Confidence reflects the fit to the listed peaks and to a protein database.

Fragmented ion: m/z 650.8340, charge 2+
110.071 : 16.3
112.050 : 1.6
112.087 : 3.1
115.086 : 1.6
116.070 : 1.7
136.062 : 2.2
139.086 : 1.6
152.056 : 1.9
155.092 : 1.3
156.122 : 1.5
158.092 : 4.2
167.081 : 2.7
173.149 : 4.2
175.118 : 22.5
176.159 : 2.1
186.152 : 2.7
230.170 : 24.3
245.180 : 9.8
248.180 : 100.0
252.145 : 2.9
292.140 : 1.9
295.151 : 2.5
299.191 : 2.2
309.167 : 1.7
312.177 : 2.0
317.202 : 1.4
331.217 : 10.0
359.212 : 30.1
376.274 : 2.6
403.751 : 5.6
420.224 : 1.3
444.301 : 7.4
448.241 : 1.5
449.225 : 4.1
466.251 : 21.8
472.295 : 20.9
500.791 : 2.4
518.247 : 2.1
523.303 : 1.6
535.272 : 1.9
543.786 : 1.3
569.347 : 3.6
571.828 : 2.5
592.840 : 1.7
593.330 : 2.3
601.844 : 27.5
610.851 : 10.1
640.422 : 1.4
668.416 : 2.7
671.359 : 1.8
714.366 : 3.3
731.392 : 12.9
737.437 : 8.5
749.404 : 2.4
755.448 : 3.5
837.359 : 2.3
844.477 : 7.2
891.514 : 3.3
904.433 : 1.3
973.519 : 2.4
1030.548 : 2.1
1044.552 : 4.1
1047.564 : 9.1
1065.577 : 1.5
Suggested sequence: [TMT6plex]-ELPVS[Phospho]PGHR
How sure: 99%
Intensity explained: 53% | Protein match: Nuclear factor erythroid 2-related factor 2 (NFE2L2, Q16236) | Position in protein: 429-437 | Species: Homo sapiens | Precursor neutral mass: 1299.653 Da
Peak identities: 110.071: immonium H, 112.087: immonium R-NH3, 158.092: y1-NH3, 175.118: y1, 230.170: whole tag, 292.140: int PGH, 295.151: y2-NH3, 312.177: y2, 331.217: a1, 359.212: b1, 444.301: a2, 448.241: y4-H2O, 449.225: y4-NH3, 466.251: y4, 472.295: b2, 535.272: y5-H3PO4, 569.347: b3, 601.844: prec-H3PO4^2, 640.422: a4, 668.416: b4, 731.392: y7-H3PO4, 737.437: b5-H3PO4, 844.477: y8-H3PO4, 891.514: b7-H3PO4

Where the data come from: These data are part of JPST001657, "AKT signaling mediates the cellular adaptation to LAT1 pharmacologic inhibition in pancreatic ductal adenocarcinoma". Species sampled: Homo sapiens. The proteins had been digested by trypsin. The peptides were measured on Q Exactive.